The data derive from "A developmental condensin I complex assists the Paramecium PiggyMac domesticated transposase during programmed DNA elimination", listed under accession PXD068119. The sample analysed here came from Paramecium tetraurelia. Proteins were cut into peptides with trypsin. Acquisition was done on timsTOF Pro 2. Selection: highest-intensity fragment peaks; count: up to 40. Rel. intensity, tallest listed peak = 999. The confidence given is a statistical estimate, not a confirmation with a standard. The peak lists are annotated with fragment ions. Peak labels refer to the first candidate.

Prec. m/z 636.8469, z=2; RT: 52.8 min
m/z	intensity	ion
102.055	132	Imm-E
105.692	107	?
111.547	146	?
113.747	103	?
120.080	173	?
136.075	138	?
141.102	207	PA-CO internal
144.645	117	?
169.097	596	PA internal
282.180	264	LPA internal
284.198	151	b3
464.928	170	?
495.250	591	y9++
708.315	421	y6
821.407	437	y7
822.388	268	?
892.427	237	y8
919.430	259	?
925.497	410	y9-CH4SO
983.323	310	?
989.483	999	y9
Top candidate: LGLPALSPTM(ox)EK
Confidence: 90%
Modified residues: oxidation on M10 | Formula: C56H97N13O18S | Theoretical neutral mass: 1271.6795 Da | Intensity explained: 71% | Precursor neutral mass: 1271.679 Da